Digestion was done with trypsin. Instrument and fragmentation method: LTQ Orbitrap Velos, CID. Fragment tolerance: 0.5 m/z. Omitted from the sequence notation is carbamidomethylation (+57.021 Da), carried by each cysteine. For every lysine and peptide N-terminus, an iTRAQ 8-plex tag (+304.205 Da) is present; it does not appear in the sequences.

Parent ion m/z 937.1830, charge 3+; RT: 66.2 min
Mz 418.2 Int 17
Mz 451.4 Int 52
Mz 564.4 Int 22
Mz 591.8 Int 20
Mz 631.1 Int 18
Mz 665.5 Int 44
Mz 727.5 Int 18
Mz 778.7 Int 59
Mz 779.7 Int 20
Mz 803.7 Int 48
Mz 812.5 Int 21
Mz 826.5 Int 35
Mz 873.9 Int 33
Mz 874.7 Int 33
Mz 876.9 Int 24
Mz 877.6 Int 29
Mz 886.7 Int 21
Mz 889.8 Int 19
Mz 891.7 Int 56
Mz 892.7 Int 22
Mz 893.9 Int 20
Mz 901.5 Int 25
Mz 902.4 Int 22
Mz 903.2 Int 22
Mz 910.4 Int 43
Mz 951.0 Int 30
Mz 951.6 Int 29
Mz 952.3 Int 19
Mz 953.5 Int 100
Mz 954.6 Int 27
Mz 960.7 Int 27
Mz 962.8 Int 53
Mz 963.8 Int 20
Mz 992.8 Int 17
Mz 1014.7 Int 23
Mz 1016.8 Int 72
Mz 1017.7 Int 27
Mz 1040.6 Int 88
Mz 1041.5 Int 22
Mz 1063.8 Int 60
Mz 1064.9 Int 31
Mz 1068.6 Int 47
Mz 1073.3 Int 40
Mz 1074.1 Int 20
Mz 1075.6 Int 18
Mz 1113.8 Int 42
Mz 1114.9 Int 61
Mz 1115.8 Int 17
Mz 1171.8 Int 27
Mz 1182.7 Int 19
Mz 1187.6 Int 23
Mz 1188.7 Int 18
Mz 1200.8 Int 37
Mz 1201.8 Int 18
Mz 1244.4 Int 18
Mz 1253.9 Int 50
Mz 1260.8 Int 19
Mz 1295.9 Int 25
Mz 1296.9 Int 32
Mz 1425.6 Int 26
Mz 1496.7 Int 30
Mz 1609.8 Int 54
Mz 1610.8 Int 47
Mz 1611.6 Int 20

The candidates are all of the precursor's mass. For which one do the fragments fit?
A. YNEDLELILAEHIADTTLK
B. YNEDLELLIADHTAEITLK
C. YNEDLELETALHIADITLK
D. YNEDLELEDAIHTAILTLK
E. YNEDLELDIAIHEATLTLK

(D)

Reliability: 99%
Assigned peaks:
- b15^2, 1016.8
- y17^2, 1114.9
- y7, 1063.8
- y4, 778.7
- y5, 891.7
- b11, 1609.8
- y6, 962.8
- y1, 451.4
- b6, 1068.6
- b11 13C, 1610.8
- y3, 665.5
- b16^2, 1073.3
- y8, 1200.8
- b4, 826.5
- b12^2, 873.9
- y7 13C, 1064.9
- b10, 1496.7
- b9, 1425.6
- y2 or b2-18, 564.4
- y5 13C, 892.7
- y6 13C, 963.8
- y4 13C, 779.7
- y8 13C, 1201.8
- y15^2, 992.8